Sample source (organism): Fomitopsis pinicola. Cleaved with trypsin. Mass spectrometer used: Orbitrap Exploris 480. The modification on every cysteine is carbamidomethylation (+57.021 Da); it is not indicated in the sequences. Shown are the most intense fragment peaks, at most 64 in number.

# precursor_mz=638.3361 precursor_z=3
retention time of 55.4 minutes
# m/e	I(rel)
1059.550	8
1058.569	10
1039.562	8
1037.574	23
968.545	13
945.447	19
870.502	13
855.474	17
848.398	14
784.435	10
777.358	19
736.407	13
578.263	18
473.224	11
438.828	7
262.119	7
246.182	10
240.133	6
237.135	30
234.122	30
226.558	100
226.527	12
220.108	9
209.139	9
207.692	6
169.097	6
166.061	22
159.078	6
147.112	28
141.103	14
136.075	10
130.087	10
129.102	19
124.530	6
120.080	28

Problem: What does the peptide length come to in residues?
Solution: 18 residues.

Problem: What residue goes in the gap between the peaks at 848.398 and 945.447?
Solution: The spacing comes out at 97.049. That corresponds to proline (P), residue mass 97.053.

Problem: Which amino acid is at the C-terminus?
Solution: K = lysine.

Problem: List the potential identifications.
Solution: GTILYHVALPAAQGCDVK
Assignment confidence: near certain, 99%
Alternative assignments: none in contention

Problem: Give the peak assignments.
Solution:
m/z 147.112: y1
m/z 246.182: y2
m/z 578.263: y5
m/z 777.358: y7
m/z 848.398: y8
m/z 945.447: y9
m/z 473.224: y9^2+
m/z 159.078: b2
m/z 784.435: b7
m/z 855.474: b8
m/z 968.545: b9
m/z 129.102: y1-H2O
m/z 130.087: y1-NH3
m/z 240.133: int. PAA
m/z 136.075: imm. Y

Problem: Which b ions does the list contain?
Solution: b2, b7, b8 and b9.

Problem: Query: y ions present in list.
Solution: y1, y2, y5, y7, y8 and y9.

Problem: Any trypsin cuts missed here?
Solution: None.